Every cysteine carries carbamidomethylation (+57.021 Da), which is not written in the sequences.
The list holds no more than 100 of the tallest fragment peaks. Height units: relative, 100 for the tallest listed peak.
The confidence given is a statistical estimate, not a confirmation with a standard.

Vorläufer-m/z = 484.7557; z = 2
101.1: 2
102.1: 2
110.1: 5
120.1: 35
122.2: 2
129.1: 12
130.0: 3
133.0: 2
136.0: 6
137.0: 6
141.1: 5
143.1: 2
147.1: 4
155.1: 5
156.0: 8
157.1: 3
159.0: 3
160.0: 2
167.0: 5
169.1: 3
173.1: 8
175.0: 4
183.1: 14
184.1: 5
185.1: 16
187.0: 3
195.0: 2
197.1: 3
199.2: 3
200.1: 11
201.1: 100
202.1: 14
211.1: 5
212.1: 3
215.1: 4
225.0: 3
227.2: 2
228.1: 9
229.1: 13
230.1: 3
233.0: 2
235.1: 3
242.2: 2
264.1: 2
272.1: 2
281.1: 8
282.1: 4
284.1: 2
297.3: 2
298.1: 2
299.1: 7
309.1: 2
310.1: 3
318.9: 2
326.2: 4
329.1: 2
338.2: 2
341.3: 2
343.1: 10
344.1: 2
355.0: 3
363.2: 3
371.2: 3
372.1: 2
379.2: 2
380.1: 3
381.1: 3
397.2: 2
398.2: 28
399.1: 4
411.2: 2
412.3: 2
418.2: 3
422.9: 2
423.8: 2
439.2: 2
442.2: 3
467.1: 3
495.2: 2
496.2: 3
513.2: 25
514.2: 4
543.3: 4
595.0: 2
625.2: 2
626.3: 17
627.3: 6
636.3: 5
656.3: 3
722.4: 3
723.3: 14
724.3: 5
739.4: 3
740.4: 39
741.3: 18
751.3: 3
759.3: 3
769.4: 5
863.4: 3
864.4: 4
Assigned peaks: y(1) +R(+10) = 185.1 | y(2) +N = 299.1 | y(3) +V = 398.2 | y(4) +D = 513.2 | y(5) +L = 626.3 | y(6) +N = 740.4 | b(2) +DI = 229.1 | b(3) +N = 343.1 | y(2)-H2O = 281.1 | y(4)-NH3 = 496.2 | y(6)-H2O = 722.4 | y(6)-NH3 = 723.3 | b(2)-H2O = 211.1 | b(3)-NH3 = 326.2 | b(4)-NH3 = 439.2 | a(2) = 201.1 | y(3) iso1 = 399.1 | y(4) iso1 = 514.2 | y(5) iso1 = 627.3 | y(6)-NH3 iso1 = 724.3 | y(6) iso1 = 741.3
Rank 1: DINLDVNR(+10)
Match confidence: 0.99
Formula: C33[13C]6H67N9[15N]4O15; Calculated mass: 967.4962 Da; Backbone bonds with an ion: 6 of 7; Organism: Homo sapiens; Stretches of unproven order: D1-I2

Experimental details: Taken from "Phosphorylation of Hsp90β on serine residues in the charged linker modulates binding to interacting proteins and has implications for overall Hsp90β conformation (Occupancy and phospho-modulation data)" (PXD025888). The sample material stems from Homo sapiens. The spectra were recorded on Orbitrap Fusion. Fragments were measured at unit resolution, so match them within 0.5 m/z.